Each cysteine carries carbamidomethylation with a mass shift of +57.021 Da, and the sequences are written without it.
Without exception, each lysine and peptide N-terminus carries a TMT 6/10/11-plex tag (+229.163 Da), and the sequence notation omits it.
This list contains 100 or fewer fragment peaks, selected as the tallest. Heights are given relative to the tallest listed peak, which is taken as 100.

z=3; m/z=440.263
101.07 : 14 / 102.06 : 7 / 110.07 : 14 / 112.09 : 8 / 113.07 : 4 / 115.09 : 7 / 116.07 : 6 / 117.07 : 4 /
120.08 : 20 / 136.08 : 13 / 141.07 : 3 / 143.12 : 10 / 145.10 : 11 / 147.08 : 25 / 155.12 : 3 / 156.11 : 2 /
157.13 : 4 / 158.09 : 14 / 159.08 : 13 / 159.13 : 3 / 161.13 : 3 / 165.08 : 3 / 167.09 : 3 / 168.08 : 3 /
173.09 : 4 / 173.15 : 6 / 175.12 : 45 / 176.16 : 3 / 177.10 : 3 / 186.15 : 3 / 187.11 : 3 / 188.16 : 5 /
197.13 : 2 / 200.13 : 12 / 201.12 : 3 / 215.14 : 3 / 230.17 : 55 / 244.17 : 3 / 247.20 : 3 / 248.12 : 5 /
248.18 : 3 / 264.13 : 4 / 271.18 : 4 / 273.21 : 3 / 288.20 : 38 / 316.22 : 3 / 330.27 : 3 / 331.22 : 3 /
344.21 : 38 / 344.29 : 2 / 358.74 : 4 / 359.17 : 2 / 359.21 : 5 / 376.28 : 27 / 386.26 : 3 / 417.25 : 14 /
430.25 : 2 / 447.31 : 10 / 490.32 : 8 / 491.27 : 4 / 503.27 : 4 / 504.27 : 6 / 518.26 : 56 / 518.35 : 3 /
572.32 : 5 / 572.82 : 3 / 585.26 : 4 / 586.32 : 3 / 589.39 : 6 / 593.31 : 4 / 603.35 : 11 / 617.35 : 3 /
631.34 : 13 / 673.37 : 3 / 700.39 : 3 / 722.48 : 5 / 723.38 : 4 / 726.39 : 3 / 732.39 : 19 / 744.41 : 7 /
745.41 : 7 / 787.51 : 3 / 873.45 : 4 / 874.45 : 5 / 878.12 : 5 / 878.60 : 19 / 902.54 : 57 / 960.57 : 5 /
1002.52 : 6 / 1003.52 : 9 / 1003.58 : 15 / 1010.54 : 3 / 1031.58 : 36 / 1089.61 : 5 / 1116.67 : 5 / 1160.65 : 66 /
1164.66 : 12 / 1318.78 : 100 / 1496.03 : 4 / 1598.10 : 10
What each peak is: y1 +R at 175.12, y2 +L at 288.20, y3 +E at 417.25, y6 +KAD at 960.57, b1 +E at 359.21, b2²⁺ +K at 358.74, b3 +A at 787.51, b4 +D at 902.54, b5 +E at 1031.58, y1-NH3 at 158.09, y2-NH3 at 271.18, a1 at 331.22, a5 at 1003.58, precursor at 1318.78, int(KADE) at 673.37, E immonium at 102.06, R-NH3 immonium at 112.09, tag ion at 230.17
Top candidate: EKADELR [99%]
Modified residues: only the fixed ones | Chemical formula: C51[13C]8H101N13[15N]2O18 | Matched intensity: 39% | Backbone bonds with an ion: 6 of 6 | Protein: Uncharacterized protein (H16_B2180, Q0JZ62) | Location: 103-109 | Species: Cupriavidus necator | Residues the ladder does not order: none

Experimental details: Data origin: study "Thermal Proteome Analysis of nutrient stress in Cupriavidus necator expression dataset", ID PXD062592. Sampled organism(s): Cupriavidus necator H16. Sample conditions: strain: H16; material: cells. Peptides were generated by digestion with trypsin. The spectra were recorded on Q Exactive. Charge deconvolution was applied to those fragments whose charge was readable.